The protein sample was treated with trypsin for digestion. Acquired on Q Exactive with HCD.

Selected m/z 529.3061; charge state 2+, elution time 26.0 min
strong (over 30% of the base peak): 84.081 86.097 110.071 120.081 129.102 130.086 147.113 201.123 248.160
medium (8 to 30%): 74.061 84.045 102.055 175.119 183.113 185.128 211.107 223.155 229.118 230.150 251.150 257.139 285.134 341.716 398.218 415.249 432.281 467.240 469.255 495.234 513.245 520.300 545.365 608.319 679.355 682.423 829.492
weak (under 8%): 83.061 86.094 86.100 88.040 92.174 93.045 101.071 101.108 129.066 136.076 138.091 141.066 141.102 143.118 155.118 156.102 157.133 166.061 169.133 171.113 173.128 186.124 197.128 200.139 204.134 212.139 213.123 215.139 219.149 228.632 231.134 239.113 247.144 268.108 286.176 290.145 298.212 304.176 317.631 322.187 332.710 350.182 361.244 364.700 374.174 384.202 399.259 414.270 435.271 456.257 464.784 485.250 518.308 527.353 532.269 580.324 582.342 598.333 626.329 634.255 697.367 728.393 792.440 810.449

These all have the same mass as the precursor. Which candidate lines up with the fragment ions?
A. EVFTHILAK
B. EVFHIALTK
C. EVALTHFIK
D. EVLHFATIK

Selected: B, EVFHIALTK. A count of matched b and y ions gives 8 for A, 16 for B, 6 for C and 10 for D.

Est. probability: 0.99
Annotation: 147.113 -> y1; 248.160 -> y2; 361.244 -> y3; 432.281 -> y4; 545.365 -> y5; 682.423 -> y6; 341.716 -> y6++; 829.492 -> y7; 415.249 -> y7++; 464.784 -> y8++; 229.118 -> b2; 513.245 -> b4; 626.329 -> b5; 697.367 -> b6; 810.449 -> b7; 456.257 -> b8++; 129.102 -> y1-H2O; 130.086 -> y1-NH3; 230.150 -> y2-H2O; 231.134 -> y2-NH3; 414.270 -> y4-H2O; 527.353 -> y5-H2O; 332.710 -> y6-H2O++; 211.107 -> b2-H2O; 495.234 -> b4-H2O; 608.319 -> b5-H2O; 679.355 -> b6-H2O; 792.440 -> b7-H2O; 102.055 -> a1; 201.123 -> a2; 485.250 -> a4; 598.333 -> a5; 520.300 -> precursor-H2O++; 157.133 -> internal-IA-CO; 185.128 -> internal-IA; 197.128 -> internal-LT-H2O; 215.139 -> internal-LT; 219.149 -> internal-VF-CO; 223.155 -> internal-HI-CO; 247.144 -> internal-VF; 251.150 -> internal-HI; 257.139 -> internal-FH-CO; 285.134 -> internal-FH; 286.176 -> internal-ALT; 298.212 -> internal-IAL; 322.187 -> internal-HIA; 384.202 -> internal-VFH; 398.218 -> internal-FHI; 399.259 -> internal-IALT; 435.271 -> internal-HIAL; 469.255 -> internal-FHIA; 74.061 -> immonium T; 84.045 -> immonium E-H2O; 84.081 -> immonium K-NH3; 86.097 -> immonium L/I; 101.108 -> immonium K; 110.071 -> immonium H; 120.081 -> immonium F